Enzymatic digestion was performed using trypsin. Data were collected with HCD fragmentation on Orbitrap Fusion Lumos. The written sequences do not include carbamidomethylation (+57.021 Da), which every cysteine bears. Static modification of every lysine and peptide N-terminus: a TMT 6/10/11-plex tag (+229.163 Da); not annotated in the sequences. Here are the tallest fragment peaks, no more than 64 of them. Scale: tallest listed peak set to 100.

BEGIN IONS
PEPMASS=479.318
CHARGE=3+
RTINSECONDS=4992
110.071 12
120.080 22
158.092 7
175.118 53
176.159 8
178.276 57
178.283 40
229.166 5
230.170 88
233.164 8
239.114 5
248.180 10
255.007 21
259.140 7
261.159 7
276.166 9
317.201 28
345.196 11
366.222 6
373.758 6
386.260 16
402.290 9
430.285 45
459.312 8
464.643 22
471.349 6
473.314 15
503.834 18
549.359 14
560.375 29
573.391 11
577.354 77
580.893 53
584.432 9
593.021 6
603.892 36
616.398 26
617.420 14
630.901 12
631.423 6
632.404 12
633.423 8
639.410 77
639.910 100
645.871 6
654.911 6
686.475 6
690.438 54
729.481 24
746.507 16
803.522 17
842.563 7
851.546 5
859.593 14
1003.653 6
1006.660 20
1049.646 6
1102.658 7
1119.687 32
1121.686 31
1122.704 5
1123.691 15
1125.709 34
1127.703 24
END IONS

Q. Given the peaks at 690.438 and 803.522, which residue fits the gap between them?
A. With a residue mass of 113.084, leucine or isoleucine (L/I) matches the gap of 113.084.

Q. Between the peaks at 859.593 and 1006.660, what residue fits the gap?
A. The separation is 147.067, consistent with phenylalanine (F) at residue mass 147.068.

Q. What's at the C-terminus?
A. Arginine (R).

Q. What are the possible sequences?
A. SLFLIKTR
Conf.: 99%
Not ruled out: -

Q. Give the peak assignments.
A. 175.118 y1, 276.166 y2, 633.423 y3, 746.507 y4, 373.758 y4(2+), 859.593 y5, 1006.660 y6, 503.834 y6(2+), 560.375 y7(2+), 317.201 b1, 430.285 b2, 577.354 b3, 690.438 b4, 803.522 b5, 580.893 b6(2+), 631.423 b7(2+), 158.092 y1-17, 259.140 y2-17, 616.398 y3-17, 729.481 y4-17, 842.563 y5-17, 402.290 a2, 549.359 a3, 473.314 parent-18(3+), 233.164 internal LF-28, 261.159 internal LF, 459.312 internal KT, 471.349 internal IK, 584.432 internal LIK, 120.080 imm(F), 230.170 tag ion

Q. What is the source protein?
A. Coagulation factor V (F5, A0A8C0PAQ0, Canis lupus), residues 1002 to 1009 (not unique: other genes encoding it, 1).

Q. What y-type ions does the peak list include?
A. y1, y2, y3, y4, y5, y6 and y7.

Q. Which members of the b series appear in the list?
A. b1, b2, b3, b4, b5, b6 and b7.

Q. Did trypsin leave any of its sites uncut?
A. 1 found, after K6.